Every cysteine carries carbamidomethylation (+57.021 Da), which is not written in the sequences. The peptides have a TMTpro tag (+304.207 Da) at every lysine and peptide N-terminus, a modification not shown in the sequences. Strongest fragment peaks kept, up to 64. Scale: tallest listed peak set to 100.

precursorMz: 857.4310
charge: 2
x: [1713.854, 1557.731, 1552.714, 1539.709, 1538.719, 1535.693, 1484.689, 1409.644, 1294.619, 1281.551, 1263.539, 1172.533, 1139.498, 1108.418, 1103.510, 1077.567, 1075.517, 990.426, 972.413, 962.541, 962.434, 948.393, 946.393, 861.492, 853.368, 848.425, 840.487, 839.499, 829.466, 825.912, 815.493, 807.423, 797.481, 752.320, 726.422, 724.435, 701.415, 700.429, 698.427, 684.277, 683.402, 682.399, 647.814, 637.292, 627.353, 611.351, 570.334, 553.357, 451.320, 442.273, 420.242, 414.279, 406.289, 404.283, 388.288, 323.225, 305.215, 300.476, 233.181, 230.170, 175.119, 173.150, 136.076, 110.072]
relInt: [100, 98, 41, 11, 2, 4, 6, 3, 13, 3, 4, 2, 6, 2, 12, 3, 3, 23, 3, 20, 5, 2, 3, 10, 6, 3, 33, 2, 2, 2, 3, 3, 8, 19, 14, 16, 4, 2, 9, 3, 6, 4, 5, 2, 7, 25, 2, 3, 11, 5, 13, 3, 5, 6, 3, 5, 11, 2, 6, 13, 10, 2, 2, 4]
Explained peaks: 451.320 (y_1); 611.351 (y_2); 724.435 (y_3); 861.492 (y_4); 962.541 (y_5); 1077.567 (y_6); 1294.619 (y_8); 647.814 (y_8(2+)); 420.242 (b_1); 637.292 (b_3); 752.320 (b_4); 853.368 (b_5); 990.426 (b_6); 1103.510 (b_7); 1263.539 (b_8); 972.413 (b_6-H2O); 962.434 (a_6); 1075.517 (a_7); 848.425 (precursor-H2O(2+)); 1713.854 (precursor); 110.072 (imm(H)); 305.215 (whole tag)
Match: DGCDTHLCK (99%)
Monoisotopic mass: 1712.8471 Da | Precursor mass error: +0.2 ppm | Protein's organism: Python bivittatus | Precursor neutral mass: 1712.847 Da | Order not fixed by the main ion series: G2-C3

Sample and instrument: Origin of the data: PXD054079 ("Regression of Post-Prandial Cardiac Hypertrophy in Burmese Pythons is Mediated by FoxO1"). The sample derives from Python bivittatus. Peptides were generated by digestion with trypsin. Spectra were acquired on Q Exactive HF-X. Charge deconvolution was applied to those fragments whose charge was readable.